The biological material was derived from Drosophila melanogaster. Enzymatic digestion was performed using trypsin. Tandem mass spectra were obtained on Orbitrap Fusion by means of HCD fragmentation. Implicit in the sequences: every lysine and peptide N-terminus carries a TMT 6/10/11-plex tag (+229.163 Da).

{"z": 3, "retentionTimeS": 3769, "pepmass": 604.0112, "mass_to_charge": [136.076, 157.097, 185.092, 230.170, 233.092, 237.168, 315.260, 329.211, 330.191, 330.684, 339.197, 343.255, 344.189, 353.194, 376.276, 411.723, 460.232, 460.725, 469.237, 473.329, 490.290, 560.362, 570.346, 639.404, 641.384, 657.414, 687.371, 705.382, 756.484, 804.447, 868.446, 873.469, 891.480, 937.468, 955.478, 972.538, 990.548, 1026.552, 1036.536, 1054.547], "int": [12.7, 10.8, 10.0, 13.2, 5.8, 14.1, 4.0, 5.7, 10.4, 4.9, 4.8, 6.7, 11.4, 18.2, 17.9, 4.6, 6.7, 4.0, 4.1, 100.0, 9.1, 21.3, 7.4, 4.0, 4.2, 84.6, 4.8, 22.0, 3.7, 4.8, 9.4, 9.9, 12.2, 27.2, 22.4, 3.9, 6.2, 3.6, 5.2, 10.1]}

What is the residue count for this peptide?
Peptide length = 12 residues.

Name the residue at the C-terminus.
Lysine, written K.

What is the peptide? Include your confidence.
IM(ox)NTYSVVPSPK - almost certain, 99%

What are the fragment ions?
[(376.276, "y1+ +K"), (473.329, "y2+ +P"), (237.168, "y2++"), (560.362, "y3+ +S"), (657.414, "y4+ +P"), (329.211, "y4++"), (756.484, "y5+ +V"), (343.255, "b1+ +I"), (490.290, "b2+ +M(ox)"), (705.382, "b4+ +NT"), (868.446, "b5+ +Y"), (955.478, "b6+ +S"), (1054.547, "b7+ +V"), (639.404, "y4-H2O+"), (641.384, "b4-CH4SO+"), (687.371, "b4-H2O+"), (804.447, "b5-CH4SO+"), (891.480, "b6-CH4SO+"), (937.468, "b6-H2O+"), (990.548, "b7-CH4SO+"), (1036.536, "b7-H2O+"), (315.260, "a1+"), (1026.552, "a7+"), (157.097, "internal-PS-CO"), (185.092, "internal-PS"), (136.076, "immonium Y"), (230.170, "intact tag")]

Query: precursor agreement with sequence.
Against the calculated m/z of 604.0110, the error is +0.3 ppm.

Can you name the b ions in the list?
b1, b2, b4, b5, b6 and b7.

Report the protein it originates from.
Tubulin beta-1 chain (betaTub56D, Q24560), residues 163 to 174; the same sequence is also encoded elsewhere (other genes: 2).

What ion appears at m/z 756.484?
The ion observed at m/z 756.484 is y5+. It represents the last 5 residues (VPSPK), charge 1+.